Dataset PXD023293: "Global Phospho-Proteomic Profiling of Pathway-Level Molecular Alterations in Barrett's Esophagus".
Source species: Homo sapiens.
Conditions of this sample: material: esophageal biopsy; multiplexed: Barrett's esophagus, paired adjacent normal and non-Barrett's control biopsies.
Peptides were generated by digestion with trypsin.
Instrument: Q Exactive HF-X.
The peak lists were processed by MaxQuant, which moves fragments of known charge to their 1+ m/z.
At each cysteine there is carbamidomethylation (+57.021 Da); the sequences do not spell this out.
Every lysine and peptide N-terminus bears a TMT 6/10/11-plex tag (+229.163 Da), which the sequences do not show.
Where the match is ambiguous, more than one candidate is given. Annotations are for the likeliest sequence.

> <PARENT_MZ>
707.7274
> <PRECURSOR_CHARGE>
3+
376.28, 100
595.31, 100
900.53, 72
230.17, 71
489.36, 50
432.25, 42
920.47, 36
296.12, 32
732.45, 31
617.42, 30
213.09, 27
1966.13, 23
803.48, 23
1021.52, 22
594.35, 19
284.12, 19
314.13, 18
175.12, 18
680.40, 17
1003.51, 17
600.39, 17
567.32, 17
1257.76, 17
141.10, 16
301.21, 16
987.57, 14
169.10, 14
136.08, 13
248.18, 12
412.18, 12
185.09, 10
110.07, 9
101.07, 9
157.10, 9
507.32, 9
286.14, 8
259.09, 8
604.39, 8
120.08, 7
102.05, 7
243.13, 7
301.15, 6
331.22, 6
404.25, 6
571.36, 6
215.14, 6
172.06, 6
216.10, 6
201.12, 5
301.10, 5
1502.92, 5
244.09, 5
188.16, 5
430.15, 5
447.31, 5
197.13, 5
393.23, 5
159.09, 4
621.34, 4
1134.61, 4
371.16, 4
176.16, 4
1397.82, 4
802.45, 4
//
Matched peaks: {"y1": 376.28, "y2": 489.36, "y3": 617.42, "y4": 732.45, "y5": 803.48, "y6": 900.53, "y7": 987.57, "b1": 301.21, "b2": 432.25, "b3": 595.31, "b6": 920.47, "b7": 1021.52, "b8": 1134.61, "y3-NH3": 600.39, "b7-H2O": 1003.51, "a2": 404.25, "a3": 567.32, "int(PA-CO)": 141.10, "int(SP-CO)": 157.10, "int(PA)": 169.10, "int(SP)": 185.09, "int(TL-H2O)": 197.13, "int(LS)": 201.12, "int(PD)": 213.09, "int(TL)": 215.14, "int(DQ-CO)": 216.10, "int(DQ)": 244.09, "int(PAD)": 284.12, "int(PDT-H2O)": 296.12, "int(PDT)": 314.13, "int(SPAD)": 371.16, "int(PADQ)": 412.18, "imm Q": 101.07, "imm Y": 136.08, "cleaved tag": 230.17}
Suggested sequence: AMYLPDTLSPADQLK
Estimated confidence: 99%
Mods: only the fixed ones; Chemical formula: C90[13C]8H159N19[15N]2O28S; Calculated mass: 2120.1593 Da; Precursor error: +0.5 ppm; Bonds covered: 12 of 14; Protein's organism: Homo sapiens